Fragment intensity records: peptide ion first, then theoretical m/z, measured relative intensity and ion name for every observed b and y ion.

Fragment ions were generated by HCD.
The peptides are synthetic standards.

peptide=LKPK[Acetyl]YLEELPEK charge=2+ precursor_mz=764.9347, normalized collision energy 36
147.1128  21 "y1" / 242.1863  9 "b2" / 276.1554  11 "y2" / 373.2082  100 "y3" / 486.2922  20 "y4" / 595.8188  1 "y9^2"
615.3348  9 "y5" / 627.3607  4 "b10^2" / 644.3452  49 "y10^2" / 708.3926  6 "y11^2" / 744.3774  12 "y6" / 857.4615  16 "y7"
1020.5248  30 "y8" / 1043.5771  6 "b8" / 1156.6613  4 "b9" / 1190.6304  11 "y9" / 1287.6831  24 "y10"

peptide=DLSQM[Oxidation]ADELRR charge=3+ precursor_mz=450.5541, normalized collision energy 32
175.1190  20 "y1" / 222.6557  7 "y3^2" / 229.1183  20 "b2" / 287.1770  23 "y4^2" / 344.6905  5 "y5^2" / 380.2090  14 "y6^2"
444.3041  5 "y3" / 453.7267  23 "y7^2" / 517.7560  14 "y8^2" / 561.2720  100 "y9^2" / 573.3467  9 "y4"

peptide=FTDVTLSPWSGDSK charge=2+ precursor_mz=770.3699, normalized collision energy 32
147.1128  3 "y1" / 234.1448  15 "y2" / 249.1234  28 "b2" / 349.1718  4 "y3" / 364.1503  65 "b3" / 406.1932  15 "y4"
463.2187  8 "b4" / 493.2253  39 "y5" / 564.2664  7 "b5" / 677.3505  2 "b6" / 679.3046  11 "y6" / 764.3825  1 "b7"
776.3574  100 "y7" / 863.3893  81 "y8" / 976.4734  35 "y9" / 1077.5211  61 "y10" / 1176.5895  11 "y11" / 1291.6165  18 "y12"
1392.6642  3 "y13"

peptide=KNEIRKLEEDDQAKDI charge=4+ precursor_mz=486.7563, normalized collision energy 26
132.1019  15 "y1" / 223.6341  2 "y4^2" / 247.1288  13 "y2" / 287.6634  4 "y5^2" / 337.8697  1 "b8^3" / 345.1768  5 "y6^2"
372.1878  7 "b3" / 375.2238  17 "y3" / 380.8839  3 "b9^3" / 419.2262  20 "b10^3" / 446.2609  53 "y4" / 457.5685  45 "b11^3"
487.2511  100 "y12^3" / 500.2547  15 "b12^3" / 506.3009  5 "b8^2" / 523.9338  2 "b13^3" / 524.9458  13 "y13^3" / 566.6321  4 "b14^3"
570.8222  11 "b9^2" / 574.3195  14 "y5" / 604.9744  40 "b15^3" / 605.9743  16 "y15^3" / 628.3357  16 "b10^2" / 685.8492  36 "b11^2"
689.3464  8 "y6" / 749.8784  8 "b12^2" / 785.3970  11 "b13^2" / 804.3734  3 "y7"

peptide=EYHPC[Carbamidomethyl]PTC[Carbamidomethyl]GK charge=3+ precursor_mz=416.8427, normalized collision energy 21
147.1128  2 "y1" / 182.5861  2 "y3^2" / 204.1343  7 "y2" / 281.6363  46 "y5^2" / 364.1649  54 "y3" / 410.1780  41 "y7^2"
430.1721  12 "b3" / 465.2126  38 "y4" / 478.7075  10 "y8^2" / 560.2391  8 "y9^2" / 562.2654  100 "y5" / 687.2555  2 "b5"
819.3488  4 "y7"

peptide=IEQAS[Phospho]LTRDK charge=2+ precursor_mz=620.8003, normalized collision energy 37
147.1128  17 "y1" / 243.1339  56 "b2" / 262.1397  9 "y2" / 371.1925  18 "b3" / 418.2408  12 "y3" / 442.2296  100 "b4"
519.2885  44 "y4" / 632.3726  26 "y5" / 799.3710  6 "y6"

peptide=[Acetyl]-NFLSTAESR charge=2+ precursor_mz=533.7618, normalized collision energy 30
175.1190  8 "y1" / 262.1510  11 "y2" / 304.1292  46 "b2" / 391.1936  5 "y3" / 417.2133  9 "b3" / 462.2307  10 "y4"
504.2453  1 "b4" / 563.2784  22 "y5" / 650.3104  100 "y6" / 763.3945  30 "y7" / 910.4629  5 "y8"

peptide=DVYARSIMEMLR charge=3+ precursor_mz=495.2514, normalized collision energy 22
215.1026  12 "b2" / 340.1669  2 "y5^2" / 419.2435  2 "y3" / 518.2755  1 "y8^2" / 548.2861  5 "y4" / 553.7941  10 "y9^2"
635.3257  100 "y10^2" / 679.3266  6 "y5" / 692.3362  2 "b6" / 805.4203  2 "b7"

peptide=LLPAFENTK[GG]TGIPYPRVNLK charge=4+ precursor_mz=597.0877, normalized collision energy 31
147.1128  9 "y1" / 227.1754  34 "b2" / 260.1969  3 "y2" / 363.7347  1 "y6^2" / 493.7927  76 "y8^2" / 500.6279  5 "y12^3"
534.3105  9 "y13^3" / 550.3348  5 "y9^2" / 572.3248  3 "y14^3" / 578.8455  17 "y10^2" / 615.3299  3 "b10^2" / 629.3693  57 "y11^2"
664.3618  12 "y16^3" / 688.0408  9 "y17^3" / 720.3918  100 "y18^3" / 726.4621  16 "y6" / 750.4383  9 "y12^2" / 758.0865  2 "y19^3"
800.9621  7 "y13^2" / 857.9836  14 "y14^2" / 889.5254  3 "y7" / 922.5049  10 "y15^2" / 986.5782  62 "y8" / 996.0391  13 "y16^2"
1031.5576  7 "y17^2" / 1257.7313  3 "y11"

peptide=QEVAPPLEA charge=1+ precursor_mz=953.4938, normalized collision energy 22
428.2140  3 "b4" / 525.2667  3 "b5" / 526.2871  100 "y5" / 597.3243  14 "y6" / 696.3926  2 "y7" / 735.4036  6 "b7"
864.4462  14 "b8"

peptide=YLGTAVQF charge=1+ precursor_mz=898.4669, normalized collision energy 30
277.1547  56 "b2" / 294.1448  94 "y2" / 334.1761  76 "b3" / 435.2238  42 "b4" / 464.2504  23 "y4" / 506.2609  100 "b5"
605.3293  46 "b6"

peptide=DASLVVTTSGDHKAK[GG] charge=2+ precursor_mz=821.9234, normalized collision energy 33
187.0713  13 "b2" / 261.1557  14 "y1" / 274.1034  65 "b3" / 332.1928  11 "y2" / 387.1874  46 "b4" / 460.2878  21 "y3"
486.2558  39 "b5" / 597.3467  46 "y4" / 628.8333  15 "y11^2" / 769.3951  22 "y6" / 856.4272  30 "y7" / 957.4749  33 "y8"
1058.5225  88 "y9" / 1157.5909  100 "y10" / 1256.6593  38 "y11"

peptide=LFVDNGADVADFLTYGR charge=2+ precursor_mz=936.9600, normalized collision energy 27
175.1190  5 "y1" / 232.1404  23 "y2" / 261.1598  93 "b2" / 360.2282  13 "b3" / 395.2037  23 "y3" / 475.2551  13 "b4"
496.2514  46 "y4" / 589.2980  6 "b5" / 609.3355  22 "y5" / 646.3195  2 "b6" / 699.8361  4 "y13^2" / 717.3566  3 "b7"
756.4039  36 "y6" / 806.8837  7 "y15^2" / 832.3835  10 "b8" / 871.4308  46 "y7" / 931.4520  4 "b9" / 942.4680  100 "y8"
1002.4891  2 "b10" / 1041.5364  41 "y9" / 1117.5160  5 "b11" / 1156.5634  74 "y10" / 1227.6005  31 "y11" / 1284.6219  59 "y12"
1398.6648  39 "y13" / 1478.7162  1 "b14" / 1513.6918  57 "y14" / 1612.7601  24 "y15"